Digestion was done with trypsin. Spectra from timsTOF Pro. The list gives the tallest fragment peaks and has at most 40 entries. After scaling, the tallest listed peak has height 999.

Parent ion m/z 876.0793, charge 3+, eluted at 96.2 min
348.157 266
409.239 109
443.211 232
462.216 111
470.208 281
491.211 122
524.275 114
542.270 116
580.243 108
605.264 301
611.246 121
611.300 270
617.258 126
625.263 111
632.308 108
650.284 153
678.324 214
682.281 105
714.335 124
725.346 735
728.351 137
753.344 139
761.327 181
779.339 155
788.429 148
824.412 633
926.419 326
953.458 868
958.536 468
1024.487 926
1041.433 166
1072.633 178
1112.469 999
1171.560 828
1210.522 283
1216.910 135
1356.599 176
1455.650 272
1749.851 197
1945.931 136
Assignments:
409.239: y3
524.275: y4
611.300: y5
725.346: y6
824.412: y7
953.458: y8
1024.487: y9
1171.560: y10
779.339: b7
926.419: b8
1041.433: b9
1112.469: b10
1356.599: b12
1455.650: b13
470.208: b5-H2O
761.327: b7-H2O
348.157: int FAE
Proposed peptide: EGMLGYQFDAPFVFAEVNSDVYK
Match confidence: 0.99
Also possible: none close
Monoisotopic mass: 2625.2097 Da
Matched intensity: 65%
Order taken from the database: E1-Q7, P11-F12, V21-K23